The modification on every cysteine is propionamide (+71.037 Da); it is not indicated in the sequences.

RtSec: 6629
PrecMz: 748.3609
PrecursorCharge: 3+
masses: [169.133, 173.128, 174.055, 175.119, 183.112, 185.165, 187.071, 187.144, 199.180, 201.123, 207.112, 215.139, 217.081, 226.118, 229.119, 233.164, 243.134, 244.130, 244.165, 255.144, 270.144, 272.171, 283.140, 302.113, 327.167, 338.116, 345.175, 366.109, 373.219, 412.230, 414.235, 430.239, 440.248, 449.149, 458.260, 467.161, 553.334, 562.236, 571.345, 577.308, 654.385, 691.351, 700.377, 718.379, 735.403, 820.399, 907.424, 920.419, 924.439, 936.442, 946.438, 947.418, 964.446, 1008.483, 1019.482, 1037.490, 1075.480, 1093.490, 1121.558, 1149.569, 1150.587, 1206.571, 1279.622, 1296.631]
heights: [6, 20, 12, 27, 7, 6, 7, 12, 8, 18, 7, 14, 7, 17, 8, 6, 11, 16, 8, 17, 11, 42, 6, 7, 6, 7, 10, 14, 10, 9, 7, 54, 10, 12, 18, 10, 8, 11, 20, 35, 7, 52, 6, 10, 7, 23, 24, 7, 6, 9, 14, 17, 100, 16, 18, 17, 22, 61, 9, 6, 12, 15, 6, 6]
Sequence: DKTIIM(ox)W(diox)TLEGSENFGTPR (prob. 90%)
Elemental formula: C97H151N25O34S | Theoretical neutral mass: 2242.0576 Da | Error: +1.5 ppm | Explained intensity: 80% | Backbone bonds with an ion: 17 of 18 | Measured neutral mass: 2242.061 Da | Residues whose order the peaks leave open: D1-K2
What each peak is: 175.119 = y1, 187.071 = int(EG), 187.144 = int(TI-CO), 207.112 = y4-NH3 2+, 215.139 = int(TI), 217.081 = int(SE), 226.118 = b2-H2O, 243.134 = int(LE), 244.130 = b2, 255.144 = y2-NH3, 272.171 = y2, 327.167 = b3-H2O, 338.116 = int(M(ox)W(diox)-CO), 345.175 = b3, 366.109 = int(M(ox)W(diox)), 373.219 = y3, 412.230 = y4-H2O, 430.239 = y4, 440.248 = b4-H2O, 449.149 = int(M(ox)W(diox)T-H2O), 458.260 = b4, 467.161 = int(M(ox)W(diox)T), 553.334 = b5-H2O, 571.345 = b5, 577.308 = y5, 654.385 = b6-CH4SO, 691.351 = y6, 718.379 = b6, 820.399 = y7, 907.424 = y8, 936.442 = b7, 946.438 = y9-H2O, 947.418 = y9-NH3, 964.446 = y9, 1019.482 = b8-H2O, 1037.490 = b8, 1075.480 = y10-H2O, 1093.490 = y10, 1150.587 = b9, 1206.571 = y11, 1279.622 = b10

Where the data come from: Sample details: method: Q Exactive HF. The peptides come from proteins digested with trypsin. Peptides were fragmented with HCD.